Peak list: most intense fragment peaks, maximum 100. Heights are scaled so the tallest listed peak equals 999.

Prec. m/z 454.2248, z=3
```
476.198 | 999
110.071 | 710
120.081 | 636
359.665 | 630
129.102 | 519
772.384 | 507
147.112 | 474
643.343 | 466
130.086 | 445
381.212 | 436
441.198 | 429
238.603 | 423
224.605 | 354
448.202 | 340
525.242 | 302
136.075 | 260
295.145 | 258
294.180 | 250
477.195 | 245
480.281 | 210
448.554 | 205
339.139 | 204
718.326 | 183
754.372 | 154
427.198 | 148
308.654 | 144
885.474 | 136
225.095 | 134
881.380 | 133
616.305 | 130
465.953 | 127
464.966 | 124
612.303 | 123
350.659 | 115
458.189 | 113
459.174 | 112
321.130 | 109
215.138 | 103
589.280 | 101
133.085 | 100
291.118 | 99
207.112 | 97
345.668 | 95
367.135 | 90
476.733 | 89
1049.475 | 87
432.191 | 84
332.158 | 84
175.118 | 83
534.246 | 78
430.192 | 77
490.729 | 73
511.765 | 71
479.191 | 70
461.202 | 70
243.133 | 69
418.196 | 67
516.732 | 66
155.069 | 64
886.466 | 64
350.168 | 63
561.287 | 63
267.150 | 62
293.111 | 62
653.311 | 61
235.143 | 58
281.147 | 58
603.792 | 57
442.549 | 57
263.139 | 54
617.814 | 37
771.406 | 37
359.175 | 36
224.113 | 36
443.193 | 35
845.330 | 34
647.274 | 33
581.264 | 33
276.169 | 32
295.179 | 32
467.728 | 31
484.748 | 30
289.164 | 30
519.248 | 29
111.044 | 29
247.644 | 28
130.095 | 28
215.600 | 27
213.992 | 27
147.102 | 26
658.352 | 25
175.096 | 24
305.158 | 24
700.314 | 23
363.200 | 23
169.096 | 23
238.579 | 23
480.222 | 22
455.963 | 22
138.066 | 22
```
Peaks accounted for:
* 110.07 = H immonium
* 120.08 = F immonium
* 129.10 = y1-H2O
* 130.09 = y1-NH3
* 136.08 = Y immonium
* 147.11 = y1
* 215.14 = internal LQ[Deamidated]-CO
* 225.10 = b2
* 235.14 = internal YV-CO
* 238.60 = b4²⁺
* 243.13 = internal LQ[Deamidated]
* 263.14 = internal YV
* 276.17 = y2-H2O
* 293.11 = internal Q[Deamidated]Y
* 294.18 = y2
* 295.15 = b5²⁺
* 321.13 = b3-H2O
* 332.16 = internal YVS-H2O
* 339.14 = b3
* 350.17 = internal YVS
* 350.66 = b6-H2O²⁺
* 359.67 = b6²⁺
* 363.20 = y3-H2O
* 381.21 = y3
* 432.19 = b7-H2O²⁺
* 441.20 = b7²⁺
* 448.20 = a4
* 448.55 = precursor-NH3³⁺
* 458.19 = b4-H2O
* 459.17 = b4-NH3
* 476.20 = b4
* 480.28 = y4
* 490.73 = b8²⁺
* 511.77 = y8²⁺
* 525.24 = b9-H2O²⁺
* 534.25 = b9²⁺
* 561.29 = a5
* 589.28 = b5
* 603.79 = y10-NH3²⁺
* 612.30 = y10²⁺
* 643.34 = y5
* 700.31 = b6-H2O
* 718.33 = b6
* 754.37 = y6-H2O
* 772.38 = y6
* 881.38 = b7
* 885.47 = y7
* 1049.48 = b9-H2O
ID: HSNHLQ[Deamidated]YVSFK
Probability correct: 99%
Alternative assignments: -
Calculated mass: 1359.6571 Da | Share of listed intensity explained: 77% | Backbone bonds with an ion: 10 of 10 | Source protein: F-box/LRR-repeat protein 3 (FBXL3, Q9UKT7) | Protein's organism: Homo sapiens | Residues whose order the peaks leave open: none

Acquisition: This one is from Homo sapiens. Digestion was done with trypsin. Fragment ions were generated by HCD.